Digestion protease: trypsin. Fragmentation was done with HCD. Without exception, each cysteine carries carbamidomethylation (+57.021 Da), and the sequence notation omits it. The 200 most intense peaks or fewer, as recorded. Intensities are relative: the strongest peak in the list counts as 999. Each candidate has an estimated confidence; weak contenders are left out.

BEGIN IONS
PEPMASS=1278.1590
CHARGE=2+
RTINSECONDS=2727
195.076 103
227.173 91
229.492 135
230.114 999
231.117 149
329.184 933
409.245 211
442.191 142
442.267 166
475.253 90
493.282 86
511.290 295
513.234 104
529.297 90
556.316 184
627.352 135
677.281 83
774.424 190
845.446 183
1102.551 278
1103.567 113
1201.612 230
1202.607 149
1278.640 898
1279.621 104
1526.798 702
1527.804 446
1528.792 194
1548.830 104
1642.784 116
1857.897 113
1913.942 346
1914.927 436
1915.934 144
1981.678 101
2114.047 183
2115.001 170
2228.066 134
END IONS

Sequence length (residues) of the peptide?
It has 23 residues.

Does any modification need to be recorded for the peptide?
No, nothing to report.

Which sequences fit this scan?
1. TQVISLGTNDPLDVEQAFAFYVK | 99%

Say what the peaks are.
230.114 b(2), 329.184 b(3), 1526.798 y(13), 1527.804 y(13) M+1, 1913.942 y(17), 511.290 b(5)-H2O, 1102.551 y(9), 1201.612 y(10), 409.245 y(3), 774.424 y(6), 556.316 y(4), 2114.047 y(19), 845.446 y(7), 442.267 b(4), 231.117 b(2) M+1, 1202.607 y(10) M+1, 627.352 y(5), 529.297 b(5)

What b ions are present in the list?
b2, b3, b4 and b5.